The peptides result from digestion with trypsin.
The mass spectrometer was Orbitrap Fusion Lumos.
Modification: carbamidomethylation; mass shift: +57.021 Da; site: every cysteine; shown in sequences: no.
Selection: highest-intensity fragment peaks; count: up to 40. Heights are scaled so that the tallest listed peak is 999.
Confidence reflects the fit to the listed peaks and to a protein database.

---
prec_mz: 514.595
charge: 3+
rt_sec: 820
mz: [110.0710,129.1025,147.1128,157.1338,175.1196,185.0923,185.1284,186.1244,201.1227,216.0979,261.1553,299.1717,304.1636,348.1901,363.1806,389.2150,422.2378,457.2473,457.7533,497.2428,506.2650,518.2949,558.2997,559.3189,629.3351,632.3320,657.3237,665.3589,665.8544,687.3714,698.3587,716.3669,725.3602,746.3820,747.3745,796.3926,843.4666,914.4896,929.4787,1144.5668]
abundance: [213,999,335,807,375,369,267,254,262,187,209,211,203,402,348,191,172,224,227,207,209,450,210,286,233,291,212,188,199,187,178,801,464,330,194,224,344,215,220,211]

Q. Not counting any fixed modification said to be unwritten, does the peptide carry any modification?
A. Nope.

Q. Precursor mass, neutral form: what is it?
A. 1540.763 Da, from (m/z − 1.00728) × 3.

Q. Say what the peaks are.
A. 147.1128 -> y1; 261.1553 -> y2; 348.1901 -> y3; 518.2949 -> y5; 632.3320 -> y6; 746.3820 -> y7; 665.3589 -> y12++; 725.3602 -> b6; 363.1806 -> b6++; 796.3926 -> b7; 129.1025 -> y1-H2O; 185.0923 -> a2; 665.8544 -> y12++ M+1

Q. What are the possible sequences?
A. {"DPIRNEANNGLSNK": 0.99}

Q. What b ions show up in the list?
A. b6 and b7.

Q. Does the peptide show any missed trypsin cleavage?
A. Cleavage was missed after R4, for a total of 1.

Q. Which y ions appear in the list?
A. y1, y2, y3, y5, y6, y7 and y12.

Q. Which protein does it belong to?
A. Peptidyl-prolyl cis-trans isomerase (VC_1849, Q9KQZ8), residues 66 to 79.